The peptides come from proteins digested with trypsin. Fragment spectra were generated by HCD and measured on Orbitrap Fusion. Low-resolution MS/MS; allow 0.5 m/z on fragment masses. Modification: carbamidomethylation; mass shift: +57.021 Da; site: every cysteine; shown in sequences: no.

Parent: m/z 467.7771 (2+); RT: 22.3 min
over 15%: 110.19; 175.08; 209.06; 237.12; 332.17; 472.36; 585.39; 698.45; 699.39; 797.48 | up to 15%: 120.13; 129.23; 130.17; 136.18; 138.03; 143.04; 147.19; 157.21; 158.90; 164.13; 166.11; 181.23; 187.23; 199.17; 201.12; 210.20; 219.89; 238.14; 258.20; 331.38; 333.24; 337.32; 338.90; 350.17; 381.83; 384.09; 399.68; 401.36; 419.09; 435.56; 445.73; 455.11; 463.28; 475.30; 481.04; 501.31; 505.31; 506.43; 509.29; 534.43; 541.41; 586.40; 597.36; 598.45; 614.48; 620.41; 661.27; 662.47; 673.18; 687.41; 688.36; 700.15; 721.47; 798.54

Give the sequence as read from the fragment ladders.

With a charge of 2+, the precursor at m/z 467.7771 amounts to 933.540 Da as a neutral molecule.

Reading the y ions from the C-terminus, with water plus a proton (19.018) as the start:
y1 175.08: +156.06 = R
y3 401.36: +226.28 = possibly E + P, or L/I + L/I (order not shown)
y4 472.36: +71.00 = A
y5 585.39: +113.03 = L/I
y6 698.45: +113.06 = L/I
y7 797.48: +99.03 = V
Delta (MH+ - last y): 137.07 = H

b fragments, read from the N-terminus, starting with one proton (1.007):
b2 237.12: +236.11 = possibly H + V (order not shown)
b3 350.17: +113.05 = L/I
b4 463.28: +113.11 = L/I
b5 534.43: +71.15 = A
What remains between the final b ion and the whole peptide (MH+, less water)? 382.11 = an unassigned stretch

The steps fix HVLLA[226.28 Da]R, where a mass stands for residues that they leave open. Each L may be isoleucine.

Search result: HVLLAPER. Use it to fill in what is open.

226.28: PE, 226.095 by calculation
Its calculated mass is 933.540 Da, and the precursor gives 933.540.

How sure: near certain, 99%
Assigned peaks:
ion	m/z
y1	175.08
a2	209.06
b2	237.12
b3-H2O	332.17
b3	350.17
y3-NH3	384.09
y3	401.36
b4	463.28
y4	472.36
b5	534.43
y5	585.39
y5 M+1	586.40
y6	698.45
y6 M+1	699.39
y7	797.48
y7 M+1	798.54